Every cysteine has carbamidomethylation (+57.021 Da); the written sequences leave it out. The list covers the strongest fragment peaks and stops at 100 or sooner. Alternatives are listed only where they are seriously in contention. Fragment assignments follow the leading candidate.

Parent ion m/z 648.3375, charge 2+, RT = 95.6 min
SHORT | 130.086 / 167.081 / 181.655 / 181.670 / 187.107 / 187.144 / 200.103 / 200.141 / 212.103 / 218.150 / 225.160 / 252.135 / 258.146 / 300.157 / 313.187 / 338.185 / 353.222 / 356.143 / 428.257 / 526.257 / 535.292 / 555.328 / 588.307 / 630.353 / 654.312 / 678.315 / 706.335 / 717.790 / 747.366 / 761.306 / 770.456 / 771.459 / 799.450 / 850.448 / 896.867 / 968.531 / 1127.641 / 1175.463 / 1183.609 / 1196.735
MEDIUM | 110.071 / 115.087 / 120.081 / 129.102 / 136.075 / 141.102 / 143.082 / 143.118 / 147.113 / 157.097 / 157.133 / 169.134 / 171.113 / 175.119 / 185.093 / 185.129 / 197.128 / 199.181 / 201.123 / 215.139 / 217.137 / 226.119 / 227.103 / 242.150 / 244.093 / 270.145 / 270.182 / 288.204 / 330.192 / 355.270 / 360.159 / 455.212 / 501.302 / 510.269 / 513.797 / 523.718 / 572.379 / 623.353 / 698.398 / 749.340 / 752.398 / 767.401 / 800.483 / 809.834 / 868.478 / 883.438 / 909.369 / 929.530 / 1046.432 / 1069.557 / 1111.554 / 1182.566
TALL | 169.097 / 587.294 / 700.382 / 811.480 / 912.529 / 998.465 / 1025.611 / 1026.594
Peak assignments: 175.12 y1 +R; 338.19 y2 +Y; 510.27 y4 +AT; 623.35 y5 +I; 752.40 y6 +E; 883.44 y7 +M; 998.47 y8 +D; 1111.55 y9 +L; 185.13 b2 +LA; 157.13 a2; 136.08 immonium Y
Peptide: LALDMEIATYR, probability 99%
Modified residues: none
Chemical formula: C57H94N14O18S
Monoisotopic mass: 1294.6591 Da
Matched intensity: 15%
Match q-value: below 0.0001
Neutral mass: 1294.660 Da
Stretches of unproven order: L1-A2, A8-T9

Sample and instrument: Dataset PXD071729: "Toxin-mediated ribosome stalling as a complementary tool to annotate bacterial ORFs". The sample was obtained from Mycobacterium tuberculosis H37Rv. Digest: trypsin. For these measurements the instrument was Orbitrap Eclipse.